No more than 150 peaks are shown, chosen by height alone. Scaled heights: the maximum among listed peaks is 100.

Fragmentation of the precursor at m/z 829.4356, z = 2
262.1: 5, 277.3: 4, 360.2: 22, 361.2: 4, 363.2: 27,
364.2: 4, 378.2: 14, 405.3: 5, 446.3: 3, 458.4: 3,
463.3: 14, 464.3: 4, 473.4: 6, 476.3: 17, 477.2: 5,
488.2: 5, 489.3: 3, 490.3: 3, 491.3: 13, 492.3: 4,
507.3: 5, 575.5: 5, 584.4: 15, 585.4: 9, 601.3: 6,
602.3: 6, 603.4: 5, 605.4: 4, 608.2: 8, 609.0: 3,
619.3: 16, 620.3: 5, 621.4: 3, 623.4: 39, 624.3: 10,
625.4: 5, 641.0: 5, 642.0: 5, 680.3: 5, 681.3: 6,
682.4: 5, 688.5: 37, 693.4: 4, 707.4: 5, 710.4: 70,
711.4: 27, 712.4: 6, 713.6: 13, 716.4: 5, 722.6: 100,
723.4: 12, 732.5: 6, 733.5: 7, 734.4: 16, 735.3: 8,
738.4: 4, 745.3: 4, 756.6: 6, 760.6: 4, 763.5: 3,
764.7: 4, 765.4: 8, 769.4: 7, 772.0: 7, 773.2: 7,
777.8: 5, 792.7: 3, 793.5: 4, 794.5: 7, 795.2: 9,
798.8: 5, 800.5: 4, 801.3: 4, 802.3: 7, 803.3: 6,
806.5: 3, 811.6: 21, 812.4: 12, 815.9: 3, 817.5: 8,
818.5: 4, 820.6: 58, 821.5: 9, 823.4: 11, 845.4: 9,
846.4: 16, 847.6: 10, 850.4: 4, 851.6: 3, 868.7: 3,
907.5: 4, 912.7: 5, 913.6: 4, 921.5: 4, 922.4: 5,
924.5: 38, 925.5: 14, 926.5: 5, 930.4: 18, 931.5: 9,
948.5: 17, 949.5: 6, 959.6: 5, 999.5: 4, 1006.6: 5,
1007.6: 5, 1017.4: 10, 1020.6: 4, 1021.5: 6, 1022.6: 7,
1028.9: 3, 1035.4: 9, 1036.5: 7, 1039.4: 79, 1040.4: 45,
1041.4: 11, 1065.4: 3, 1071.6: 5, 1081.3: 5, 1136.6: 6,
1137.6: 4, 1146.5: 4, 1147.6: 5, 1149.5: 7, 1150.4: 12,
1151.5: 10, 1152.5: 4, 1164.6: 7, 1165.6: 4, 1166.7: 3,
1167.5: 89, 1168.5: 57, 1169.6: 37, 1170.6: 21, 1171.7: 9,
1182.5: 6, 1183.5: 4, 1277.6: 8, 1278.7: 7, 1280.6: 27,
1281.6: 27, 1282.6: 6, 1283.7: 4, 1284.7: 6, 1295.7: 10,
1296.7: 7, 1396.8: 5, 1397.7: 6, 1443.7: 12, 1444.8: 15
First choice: LTYLQDTLSFLTDK
Confidence: near certain
Calculated mass: 1656.8611 Da; Stretches of unproven order: L1-T2, D13-K14
Marked peaks:
mz,ion
262.1,y2
360.2,b3-H2O
361.2,b3-H2O iso1
363.2,y3
364.2,y3 iso1
378.2,b3
476.3,y4
477.2,y4 iso1
491.3,b4
492.3,b4 iso1
584.4,y10^2
601.3,b5-H2O
619.3,b5
620.3,b5 iso1
623.4,y5
624.3,y5 iso1
693.4,y6-NH3
710.4,y6
711.4,y6 iso1
716.4,b6-H2O
722.6,y12^2
734.4,b6
735.3,b6 iso1
817.5,b7-H2O
818.5,b7-H2O iso1
820.6,parent-H2O^2
823.4,y7
907.5,y8-NH3
924.5,y8
925.5,y8 iso1
930.4,b8-H2O
948.5,b8
949.5,b8 iso1
1017.4,b9-H2O
1021.5,y9-H2O
1035.4,b9
1036.5,b9 iso1
1039.4,y9
1040.4,y9 iso1
1164.6,b10-H2O
1167.5,y10
1168.5,y10 iso1
1182.5,b10
1183.5,b10 iso1
1277.6,b11-H2O
1280.6,y11
1281.6,y11 iso1
1295.7,b11
1296.7,b11 iso1
1396.8,b12
1443.7,y12

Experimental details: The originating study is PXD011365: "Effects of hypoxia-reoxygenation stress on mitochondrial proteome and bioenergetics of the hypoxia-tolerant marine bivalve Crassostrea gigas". Sample source (organism): Magallana gigas. Sample conditions: material: gill mitochondria; extract: phosphoprotein-enriched mitochondrial proteins. The peptides come from proteins digested with trypsin. Fragment tolerance: 0.5 m/z.